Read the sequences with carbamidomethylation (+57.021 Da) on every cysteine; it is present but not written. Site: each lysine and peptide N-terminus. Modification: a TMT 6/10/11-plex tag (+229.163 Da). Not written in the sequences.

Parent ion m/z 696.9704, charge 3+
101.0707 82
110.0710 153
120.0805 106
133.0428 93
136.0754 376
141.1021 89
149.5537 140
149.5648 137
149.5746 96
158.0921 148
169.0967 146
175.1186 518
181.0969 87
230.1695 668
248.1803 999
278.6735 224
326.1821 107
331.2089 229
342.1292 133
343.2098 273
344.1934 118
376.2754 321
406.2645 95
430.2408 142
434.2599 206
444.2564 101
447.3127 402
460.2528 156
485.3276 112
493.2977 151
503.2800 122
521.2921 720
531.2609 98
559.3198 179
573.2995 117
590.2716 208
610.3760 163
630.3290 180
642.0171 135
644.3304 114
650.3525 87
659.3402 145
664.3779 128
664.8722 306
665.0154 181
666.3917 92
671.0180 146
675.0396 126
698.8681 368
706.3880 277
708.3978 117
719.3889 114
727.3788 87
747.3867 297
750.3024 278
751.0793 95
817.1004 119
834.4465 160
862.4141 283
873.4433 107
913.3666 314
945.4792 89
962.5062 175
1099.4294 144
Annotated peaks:
521.2921  b3
230.1695  tag ion
175.1186  y1
136.0754  Y immonium
913.3666  y7
747.3867  b5
862.4141  b6
750.3024  y6
343.2098  y3
590.2716  y5
434.2599  b2
493.2977  a3
158.0921  y1-NH3
1099.4294  y9
430.2408  y4
342.1292  int. PED
503.2800  b3-H2O
719.3889  a5
326.1821  y3-NH3
120.0805  F immonium
406.2645  a2
133.0428  C(cam) immonium
101.0707  Q immonium
Suggested sequence: GFSPEDQGEYCCSPAR
Conf.: 99%
Mods: only the fixed ones
Precursor error: +0.7 ppm
Share of listed intensity explained: 43%
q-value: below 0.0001
Precursor neutral mass: 2087.889 Da
Stretches of unproven order: G1-F2, P4-E5, G8-E9, P14-A15

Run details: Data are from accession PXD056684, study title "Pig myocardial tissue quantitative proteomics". The analysed material came from Sus scrofa domesticus. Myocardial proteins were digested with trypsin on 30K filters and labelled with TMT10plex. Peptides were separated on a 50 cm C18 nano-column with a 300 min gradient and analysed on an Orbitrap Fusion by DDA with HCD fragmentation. Recorded for this sample: strain: Large White; material: myocardial tissue. Proteins were digested with trypsin. Which instrument and fragmentation? Orbitrap Fusion and HCD.